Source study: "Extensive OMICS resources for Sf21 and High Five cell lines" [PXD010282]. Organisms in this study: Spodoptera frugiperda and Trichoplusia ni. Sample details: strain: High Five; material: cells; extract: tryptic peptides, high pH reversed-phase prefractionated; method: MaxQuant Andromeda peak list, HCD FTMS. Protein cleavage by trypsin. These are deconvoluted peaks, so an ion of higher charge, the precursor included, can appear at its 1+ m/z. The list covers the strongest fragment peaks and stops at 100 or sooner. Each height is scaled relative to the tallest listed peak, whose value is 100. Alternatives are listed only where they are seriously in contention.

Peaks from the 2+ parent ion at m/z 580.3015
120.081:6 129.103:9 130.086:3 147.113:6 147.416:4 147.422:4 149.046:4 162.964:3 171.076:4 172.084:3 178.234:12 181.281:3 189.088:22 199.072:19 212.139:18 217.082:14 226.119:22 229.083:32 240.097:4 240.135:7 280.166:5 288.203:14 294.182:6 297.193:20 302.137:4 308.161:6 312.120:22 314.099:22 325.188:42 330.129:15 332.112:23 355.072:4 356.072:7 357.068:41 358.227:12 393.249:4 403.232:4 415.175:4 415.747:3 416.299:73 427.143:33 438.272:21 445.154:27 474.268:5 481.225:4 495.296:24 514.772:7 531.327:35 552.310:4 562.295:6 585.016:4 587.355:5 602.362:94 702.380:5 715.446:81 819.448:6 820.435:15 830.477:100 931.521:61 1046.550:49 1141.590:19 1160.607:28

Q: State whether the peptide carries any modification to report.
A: Yes (acetylation on the N-terminus).

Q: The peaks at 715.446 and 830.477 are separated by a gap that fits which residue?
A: The gap comes to 115.031. The residue that fits is aspartate (D), residue mass 115.027.

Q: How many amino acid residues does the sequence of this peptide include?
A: 10 amino acid residues.

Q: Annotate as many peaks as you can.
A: 129.103: y1-H2O+ | 130.086: y1-NH3+ | 147.113: y1+ | 189.088: internal-DT-CO | 199.072: internal-DT-H2O | 217.082: internal-DT | 229.083: b2+ | 302.137: a3+ | 312.120: b3-H2O+ | 314.099: internal-DTD-H2O | 330.129: b3+ | 332.112: internal-DTD | 358.227: y6++ | 416.299: y3+ | 427.143: b4-H2O+ | 445.154: b4+ | 514.772: y9-H2O++ | 531.327: y4+ | 602.362: y5+ | 715.446: y6+ | 830.477: y7+ | 931.521: y8+ | 1046.550: y9+

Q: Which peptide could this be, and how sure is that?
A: (+42.01)-ADTDLADLRK
Confidence: 0.99
Other contenders: none in contention

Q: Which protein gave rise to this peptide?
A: E3 SUMO-protein ligase NSE2 (LOC113495326, A0A7E5VN88, Trichoplusia ni), residues 2 to 11.

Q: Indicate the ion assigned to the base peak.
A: The signal at m/z 830.477 is annotated y7+: the last 7 residues (DLADLRK), charge 1+.

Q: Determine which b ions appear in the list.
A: b2, b3 and b4.

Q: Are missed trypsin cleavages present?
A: Count: 1. Location: after R9.